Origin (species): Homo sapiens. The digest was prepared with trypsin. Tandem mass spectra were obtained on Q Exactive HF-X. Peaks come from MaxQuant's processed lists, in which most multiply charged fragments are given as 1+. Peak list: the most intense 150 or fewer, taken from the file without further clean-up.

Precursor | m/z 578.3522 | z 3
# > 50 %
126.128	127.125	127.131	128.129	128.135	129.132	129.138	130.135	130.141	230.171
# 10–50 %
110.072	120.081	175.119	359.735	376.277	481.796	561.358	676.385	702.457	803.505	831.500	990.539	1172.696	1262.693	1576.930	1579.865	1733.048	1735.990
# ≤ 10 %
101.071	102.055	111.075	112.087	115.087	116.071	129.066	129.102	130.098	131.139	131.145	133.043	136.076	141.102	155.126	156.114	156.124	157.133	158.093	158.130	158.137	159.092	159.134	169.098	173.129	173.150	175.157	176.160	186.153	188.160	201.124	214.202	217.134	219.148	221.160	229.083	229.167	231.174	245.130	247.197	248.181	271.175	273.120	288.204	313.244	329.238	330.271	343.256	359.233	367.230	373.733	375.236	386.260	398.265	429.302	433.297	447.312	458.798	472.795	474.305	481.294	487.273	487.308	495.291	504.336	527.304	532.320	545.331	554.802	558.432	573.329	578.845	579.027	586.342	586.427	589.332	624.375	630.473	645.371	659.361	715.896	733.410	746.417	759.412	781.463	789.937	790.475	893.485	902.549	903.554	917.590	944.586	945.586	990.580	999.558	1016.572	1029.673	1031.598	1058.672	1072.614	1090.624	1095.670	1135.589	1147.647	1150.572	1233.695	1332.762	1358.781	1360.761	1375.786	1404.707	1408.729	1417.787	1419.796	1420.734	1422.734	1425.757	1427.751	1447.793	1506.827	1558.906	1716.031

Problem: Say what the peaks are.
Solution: immonium Q = 101.07, immonium E = 102.06, tag reporter = 126.13, tag reporter = 127.13, tag reporter = 127.13, tag reporter = 128.13, tag reporter = 128.14, tag reporter = 129.13, tag reporter = 129.14, tag reporter = 130.14, tag reporter = 130.14, tag reporter = 131.14, tag reporter = 131.15, cleaved tag = 230.17, cleaved tag iso1 = 231.17, y1 = 376.28, b4++ = 472.80, y2-NH3 = 487.31, y2 = 504.34, y3 = 561.36, y4-NH3 = 659.36, y4 = 676.39, b2 = 702.46, a3 = 803.51, b3 = 831.50, y6 = 902.55, b4 = 944.59, y7 = 1031.60, b6 = 1172.70, prec = 1733.05

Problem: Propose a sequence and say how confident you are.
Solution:
  (tmt)-K(tmt)DEILDGQK(tmt), 0.99

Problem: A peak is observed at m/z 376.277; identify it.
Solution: For m/z 376.277, the assignment is y1: the last residue (K), charge 1+.

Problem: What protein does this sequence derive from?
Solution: Activating signal cointegrator 1 (TRIP4, Q15650), residues 89 to 97.